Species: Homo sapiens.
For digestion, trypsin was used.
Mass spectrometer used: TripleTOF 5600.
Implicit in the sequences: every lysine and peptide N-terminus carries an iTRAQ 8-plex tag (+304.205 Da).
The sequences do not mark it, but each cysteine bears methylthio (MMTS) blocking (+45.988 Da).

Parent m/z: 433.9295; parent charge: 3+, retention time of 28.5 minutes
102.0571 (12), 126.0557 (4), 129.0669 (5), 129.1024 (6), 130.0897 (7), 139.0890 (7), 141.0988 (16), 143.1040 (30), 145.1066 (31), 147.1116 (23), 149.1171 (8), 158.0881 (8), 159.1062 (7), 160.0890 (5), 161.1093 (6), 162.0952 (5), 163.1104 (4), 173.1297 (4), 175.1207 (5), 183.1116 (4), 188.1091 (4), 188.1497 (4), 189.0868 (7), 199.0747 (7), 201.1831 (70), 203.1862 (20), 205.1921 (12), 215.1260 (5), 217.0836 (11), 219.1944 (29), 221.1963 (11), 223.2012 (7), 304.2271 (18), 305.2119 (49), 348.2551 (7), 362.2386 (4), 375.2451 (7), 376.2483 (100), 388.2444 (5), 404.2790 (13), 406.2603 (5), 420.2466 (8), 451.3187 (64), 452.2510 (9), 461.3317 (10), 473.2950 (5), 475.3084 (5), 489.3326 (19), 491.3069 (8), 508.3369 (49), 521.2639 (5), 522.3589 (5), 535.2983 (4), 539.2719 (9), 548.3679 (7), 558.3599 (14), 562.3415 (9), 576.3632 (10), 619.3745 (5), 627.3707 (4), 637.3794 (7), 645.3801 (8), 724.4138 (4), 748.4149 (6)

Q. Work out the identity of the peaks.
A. y1 +K = 451.32; y2 +G = 508.34; y3 +E = 637.38; y4 +S = 724.41; b1 +A = 376.25; b2 +L = 489.33; b3 +S = 576.36; y2-NH3 = 491.31; y3-H2O = 619.37; b4-H2O = 645.38; a1 = 348.26; a2 = 461.33; a3 = 548.37; tag ion = 305.21

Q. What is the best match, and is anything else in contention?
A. {"ALSSEGK": "probable"}

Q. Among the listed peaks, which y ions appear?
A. y1, y2, y3 and y4.

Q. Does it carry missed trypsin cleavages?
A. No, none.

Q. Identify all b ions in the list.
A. b1, b2 and b3.